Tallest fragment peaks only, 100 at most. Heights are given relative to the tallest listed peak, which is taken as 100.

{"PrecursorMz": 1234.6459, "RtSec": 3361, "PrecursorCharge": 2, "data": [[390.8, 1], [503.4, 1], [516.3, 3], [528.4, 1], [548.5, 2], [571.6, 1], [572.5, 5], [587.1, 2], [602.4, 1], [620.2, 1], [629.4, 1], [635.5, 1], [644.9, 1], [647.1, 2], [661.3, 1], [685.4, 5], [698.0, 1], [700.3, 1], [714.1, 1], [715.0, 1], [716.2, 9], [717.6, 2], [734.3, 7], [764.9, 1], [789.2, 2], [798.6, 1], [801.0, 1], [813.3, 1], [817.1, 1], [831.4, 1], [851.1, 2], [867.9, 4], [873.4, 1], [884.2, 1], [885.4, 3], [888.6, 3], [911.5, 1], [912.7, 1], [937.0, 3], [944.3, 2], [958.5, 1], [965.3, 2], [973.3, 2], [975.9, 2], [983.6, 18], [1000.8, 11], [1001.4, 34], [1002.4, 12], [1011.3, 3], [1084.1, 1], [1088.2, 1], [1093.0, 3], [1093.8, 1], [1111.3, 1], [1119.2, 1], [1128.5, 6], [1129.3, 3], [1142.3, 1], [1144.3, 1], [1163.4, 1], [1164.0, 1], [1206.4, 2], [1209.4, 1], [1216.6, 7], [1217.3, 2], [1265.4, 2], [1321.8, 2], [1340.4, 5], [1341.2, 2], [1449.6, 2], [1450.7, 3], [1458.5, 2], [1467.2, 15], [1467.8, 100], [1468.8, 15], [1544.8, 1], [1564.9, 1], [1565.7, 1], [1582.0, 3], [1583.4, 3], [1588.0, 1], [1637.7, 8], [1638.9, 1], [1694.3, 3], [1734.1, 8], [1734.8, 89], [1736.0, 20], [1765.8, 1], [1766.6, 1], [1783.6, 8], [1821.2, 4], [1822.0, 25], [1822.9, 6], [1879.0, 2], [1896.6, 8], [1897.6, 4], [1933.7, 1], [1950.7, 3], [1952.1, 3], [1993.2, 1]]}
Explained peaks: 685.4 [y5], 885.4 [y7], 1000.8 [y8], 1128.5 [y9], 1467.8 [y12], 1637.7 [y14], 1734.8 [y15], 867.9 [y15++], 1822.0 [y16], 1950.7 [y17], 975.9 [y17++], 1011.3 [y18++], 1093.0 [y19++], 734.3 [b7], 888.6 [b9], 1001.4 [b10], 1340.4 [b13], 1783.6 [b17], 716.2 [b7-H2O], 983.6 [b10-H2O], 1879.0 [b18-H2O], 973.3 [a10], 1002.4 [b10 isotope], 1129.3 [y9 isotope], 1822.9 [y16 isotope]
Match: VLAYAESPGLPELQDSIIDYFK
Match confidence: 0.90
Mods: none
Chemical formula: C115H174N24O36
Theoretical neutral mass: 2467.2523 Da
Mass error: +10.1 ppm
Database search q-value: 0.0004
Protein: Aminotransferase (CLNEO_23410, A0A136WD18)
Location: 59-80

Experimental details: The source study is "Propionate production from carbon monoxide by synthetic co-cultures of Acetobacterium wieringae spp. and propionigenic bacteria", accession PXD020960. Organisms in this study: Acetobacterium wieringae and Anaerotignum neopropionicum DSM 3847. Experimental condition: strain: Acetobacterium wieringae strain JM + Anaerotignum neopropionicum DSM 3847; material: cell pellet; treatment: carbon monoxide with 20 mM acetate; medium: basal medium with 1 mM formate, 0.1 g/L yeast extract, 20 mM acetate, CO/N2/CO2 (50:30:20) headspace; time: day 15; extract: SDS lysate, in-gel trypsin digest; fraction: gel slice 2. Protein cleavage by trypsin. Recorded with CID fragmentation (instrument: LTQ Orbitrap). Fragment tolerance: 0.5 m/z.